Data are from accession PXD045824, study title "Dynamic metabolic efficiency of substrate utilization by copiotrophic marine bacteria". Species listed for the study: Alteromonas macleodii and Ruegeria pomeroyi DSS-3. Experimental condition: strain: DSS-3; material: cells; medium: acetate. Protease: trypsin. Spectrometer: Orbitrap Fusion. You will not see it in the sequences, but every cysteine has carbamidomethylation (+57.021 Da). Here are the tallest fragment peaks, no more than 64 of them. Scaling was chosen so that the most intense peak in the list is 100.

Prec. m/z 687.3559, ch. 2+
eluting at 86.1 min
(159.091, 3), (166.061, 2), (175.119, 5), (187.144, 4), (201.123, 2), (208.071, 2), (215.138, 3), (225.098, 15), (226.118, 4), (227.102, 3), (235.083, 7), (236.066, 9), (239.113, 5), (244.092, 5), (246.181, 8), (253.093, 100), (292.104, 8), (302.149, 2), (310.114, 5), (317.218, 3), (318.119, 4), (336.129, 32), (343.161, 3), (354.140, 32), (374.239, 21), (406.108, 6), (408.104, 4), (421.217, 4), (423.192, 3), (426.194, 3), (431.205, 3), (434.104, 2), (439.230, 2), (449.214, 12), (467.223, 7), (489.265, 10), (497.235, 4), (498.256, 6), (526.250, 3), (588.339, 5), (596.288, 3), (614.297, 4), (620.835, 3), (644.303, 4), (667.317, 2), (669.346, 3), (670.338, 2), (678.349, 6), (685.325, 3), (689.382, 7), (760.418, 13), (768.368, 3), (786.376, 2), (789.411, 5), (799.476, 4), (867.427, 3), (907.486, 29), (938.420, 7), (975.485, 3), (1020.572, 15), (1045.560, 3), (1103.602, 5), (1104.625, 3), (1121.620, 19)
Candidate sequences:
1) DHTIFATVDGAVK: confident, 99%
Chemical formula: C61H96N16O20 | Monoisotopic mass: 1372.6987 Da | Mass error: -1.0 ppm | Explained intensity: 76% | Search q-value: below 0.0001 | From protein: Large ribosomal subunit protein bL27 (rpmA, Q5LRY1) | Protein's organism: Ruegeria pomeroyi | Precursor neutral mass: 1372.697 Da | Residues whose order the peaks leave open: D1-H2, V12-K13
Annotation:
ion	m/z
internal TI-CO	187.144
internal TV	201.123
internal TI	215.138
a2	225.098
b2-H2O	235.083
internal HT	239.113
internal DGA	244.092
y2	246.181
b2	253.093
y3	317.218
b3-H2O	336.129
internal VDGA	343.161
b3	354.140
y4	374.239
a4	439.230
b4-H2O	449.214
b4	467.223
y5	489.265
y6	588.339
b5	614.297
y12-H2O++	620.835
b6-H2O	667.317
parent-H2O++	678.349
b6	685.325
y7	689.382
y8	760.418
b7-H2O	768.368
b7	786.376
b8-H2O	867.427
y9	907.486
y10	1020.572
y11-H2O	1103.602
y11	1121.620